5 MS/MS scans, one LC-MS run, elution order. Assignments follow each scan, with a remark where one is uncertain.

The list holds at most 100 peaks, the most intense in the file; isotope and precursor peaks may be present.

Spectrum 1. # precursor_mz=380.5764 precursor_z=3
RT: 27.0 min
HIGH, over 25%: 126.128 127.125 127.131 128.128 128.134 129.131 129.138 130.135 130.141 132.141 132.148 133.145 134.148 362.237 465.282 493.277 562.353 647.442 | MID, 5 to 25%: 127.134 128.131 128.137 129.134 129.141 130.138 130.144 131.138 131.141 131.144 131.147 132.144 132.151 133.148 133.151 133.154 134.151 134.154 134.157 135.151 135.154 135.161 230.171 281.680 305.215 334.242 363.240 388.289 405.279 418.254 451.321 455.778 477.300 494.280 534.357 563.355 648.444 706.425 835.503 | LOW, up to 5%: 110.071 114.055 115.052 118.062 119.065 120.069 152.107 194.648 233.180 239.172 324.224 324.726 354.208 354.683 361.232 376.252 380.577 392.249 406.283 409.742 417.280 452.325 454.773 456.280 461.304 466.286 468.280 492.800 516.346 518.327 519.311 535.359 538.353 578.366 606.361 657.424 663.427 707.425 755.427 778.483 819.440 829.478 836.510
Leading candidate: unidentified

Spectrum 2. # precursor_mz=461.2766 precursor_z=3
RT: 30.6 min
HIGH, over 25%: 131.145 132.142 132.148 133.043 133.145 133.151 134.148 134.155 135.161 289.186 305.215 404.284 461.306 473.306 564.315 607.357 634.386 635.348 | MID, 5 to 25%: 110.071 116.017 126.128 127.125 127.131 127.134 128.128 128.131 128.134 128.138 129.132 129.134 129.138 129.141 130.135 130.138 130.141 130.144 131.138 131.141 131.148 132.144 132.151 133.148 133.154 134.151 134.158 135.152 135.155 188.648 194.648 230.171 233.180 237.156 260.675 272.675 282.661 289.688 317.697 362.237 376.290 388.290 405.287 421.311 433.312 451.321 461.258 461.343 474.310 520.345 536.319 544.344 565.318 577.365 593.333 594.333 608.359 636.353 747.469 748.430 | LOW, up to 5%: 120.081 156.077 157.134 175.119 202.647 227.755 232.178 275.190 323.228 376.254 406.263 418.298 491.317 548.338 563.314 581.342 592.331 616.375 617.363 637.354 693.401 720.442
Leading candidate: no peptide assigned

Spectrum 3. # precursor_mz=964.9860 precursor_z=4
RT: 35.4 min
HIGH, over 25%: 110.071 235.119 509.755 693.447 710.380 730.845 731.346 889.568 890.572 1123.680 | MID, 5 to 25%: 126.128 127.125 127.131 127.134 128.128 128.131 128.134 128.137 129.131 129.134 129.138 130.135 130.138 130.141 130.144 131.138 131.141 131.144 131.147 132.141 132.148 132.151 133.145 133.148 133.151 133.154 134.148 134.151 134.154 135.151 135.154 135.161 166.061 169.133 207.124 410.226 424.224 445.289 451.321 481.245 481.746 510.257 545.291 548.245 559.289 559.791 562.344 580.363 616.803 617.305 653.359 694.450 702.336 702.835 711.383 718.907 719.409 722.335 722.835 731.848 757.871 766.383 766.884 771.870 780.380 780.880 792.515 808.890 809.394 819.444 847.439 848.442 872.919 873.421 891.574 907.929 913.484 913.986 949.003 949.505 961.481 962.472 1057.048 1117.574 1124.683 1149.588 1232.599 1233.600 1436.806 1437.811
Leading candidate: none found

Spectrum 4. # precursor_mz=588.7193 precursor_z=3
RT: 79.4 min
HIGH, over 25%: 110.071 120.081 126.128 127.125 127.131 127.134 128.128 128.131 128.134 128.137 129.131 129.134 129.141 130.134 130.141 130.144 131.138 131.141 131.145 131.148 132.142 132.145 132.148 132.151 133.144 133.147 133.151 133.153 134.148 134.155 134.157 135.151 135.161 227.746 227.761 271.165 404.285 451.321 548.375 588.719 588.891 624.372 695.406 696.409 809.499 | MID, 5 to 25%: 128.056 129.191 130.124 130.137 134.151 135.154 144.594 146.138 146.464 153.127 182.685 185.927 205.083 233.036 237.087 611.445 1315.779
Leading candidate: no peptide assigned

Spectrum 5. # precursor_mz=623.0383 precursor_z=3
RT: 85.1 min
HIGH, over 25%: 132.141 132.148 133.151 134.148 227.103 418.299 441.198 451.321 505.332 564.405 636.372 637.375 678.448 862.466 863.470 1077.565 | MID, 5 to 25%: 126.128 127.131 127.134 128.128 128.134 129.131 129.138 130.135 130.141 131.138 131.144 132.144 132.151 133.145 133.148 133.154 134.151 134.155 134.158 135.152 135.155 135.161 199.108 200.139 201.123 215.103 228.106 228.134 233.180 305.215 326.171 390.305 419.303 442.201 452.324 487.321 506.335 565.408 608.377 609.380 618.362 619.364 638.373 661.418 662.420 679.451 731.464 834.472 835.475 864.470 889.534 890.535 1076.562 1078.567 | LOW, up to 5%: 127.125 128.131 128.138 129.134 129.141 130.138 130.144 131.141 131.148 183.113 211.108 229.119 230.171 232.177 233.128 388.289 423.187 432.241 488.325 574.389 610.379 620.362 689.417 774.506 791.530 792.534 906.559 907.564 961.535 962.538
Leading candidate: (tmtpro)-ISMPEVDLNLK(tmtpro)
Assignment confidence: fairly high, 90%
Calculated mass: 1866.0782 Da | Matched intensity: 94% | Organism: Homo sapiens
Labelled peaks: 451.32 y1, 564.41 y2, 678.45 y3, 791.53 y4, 906.56 y5, 418.30 b1, 505.33 b2, 636.37 b3, 862.47 b5, 961.54 b6, 1076.56 b7, 661.42 y3-NH3, 774.51 y4-NH3, 889.53 y5-NH3, 487.32 b2-H2O, 618.36 b3-H2O, 390.31 a1, 608.38 a3, 834.47 a5, 199.11 internal PE-CO, 200.14 internal LN-CO, 201.12 internal EV-CO, 211.11 internal EV-H2O, 215.10 internal VD, 227.10 internal PE, 228.13 internal LN, 229.12 internal EV, 326.17 internal PEV, 441.20 internal PEVD, 305.22 intact tag, 126.13 reporter, 127.13 reporter, 127.13 reporter, 127.13 reporter, 128.13 reporter, 128.13 reporter, 128.13 reporter, 128.14 reporter, 129.13 reporter, 129.13 reporter, 129.14 reporter, 129.14 reporter, 130.14 reporter, 130.14 reporter, 130.14 reporter, 130.14 reporter, 131.14 reporter, 131.14 reporter, 131.14 reporter, 131.15 reporter, 132.14 reporter, 132.14 reporter, 132.15 reporter, 132.15 reporter, 133.15 reporter, 133.15 reporter, 133.15 reporter, 133.15 reporter, 134.15 reporter, 134.15 reporter, 134.16 reporter, 134.16 reporter, 135.15 reporter, 135.16 reporter, 135.16 reporter, 228.11 internal PE 13C, 419.30 b1 13C, 442.20 internal PEVD 13C, 452.32 y1 13C, 488.33 b2-H2O 13C, 506.34 b2 13C, 565.41 y2 13C, 609.38 a3 13C, 610.38 a3 13C2, 619.36 b3-H2O 13C, 620.36 b3-H2O 13C2, 637.38 b3 13C, 638.37 b3 13C2, 662.42 y3-NH3 13C, 679.45 y3 13C, 792.53 y4 13C, 835.48 a5 13C, 863.47 b5 13C, 864.47 b5 13C2, 890.54 y5-NH3 13C, 907.56 y5 13C

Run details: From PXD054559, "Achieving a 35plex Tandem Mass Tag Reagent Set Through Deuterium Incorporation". Material from Homo sapiens was analysed. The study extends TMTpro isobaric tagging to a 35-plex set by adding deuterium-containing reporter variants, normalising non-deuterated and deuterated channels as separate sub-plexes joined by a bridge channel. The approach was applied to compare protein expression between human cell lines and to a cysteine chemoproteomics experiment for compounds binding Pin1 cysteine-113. The protease here was trypsin. Fragmentation type: HCD.